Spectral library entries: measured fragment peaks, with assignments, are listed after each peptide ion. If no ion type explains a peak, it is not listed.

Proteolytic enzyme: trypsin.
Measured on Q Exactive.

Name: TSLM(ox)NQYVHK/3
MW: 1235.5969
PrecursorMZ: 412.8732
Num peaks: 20
110.072 56 H immonium
129.102 54 y1-H2O
130.087 26 y1-NH3
136.076 100 Y immonium
147.113 28 y1
161.092 41 a2
171.076 4 b2-H2O
189.087 20 b2
266.161 29 y2-H2O
284.172 50 y2
302.172 3 b3
348.156 2 int. SLM(ox)
383.240 14 y3
400.198 3 int. YVH
503.227 2 int. LM(ox)NQ
546.307 16 y4
674.363 3 y5
771.377 4 y6-NH3
788.406 14 y6
935.444 3 y7
Reliability: secure

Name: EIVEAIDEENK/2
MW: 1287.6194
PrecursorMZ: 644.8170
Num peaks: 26
129.102 46 y1-H2O
130.087 16 y1-NH3
147.113 36 y1
215.139 100 a2
225.123 14 b2-H2O
243.134 49 b2
244.132 6 y2-NH3
261.156 16 y2
296.160 5 int. EAI-H2O
300.155 10 int. VEA
314.172 3 int. EAI
324.192 10 b3-H2O
342.203 4 b3
358.162 4 int. IDE
372.189 6 y3-H2O
374.121 4 int. DEE
390.199 6 y3
429.196 3 int. EAID
453.233 3 b4-H2O
501.229 3 y4-H2O
519.240 10 y4
634.268 18 y5
747.351 13 y6
818.390 23 y7
929.418 8 y8-H2O
947.432 17 y8
Reliability: secure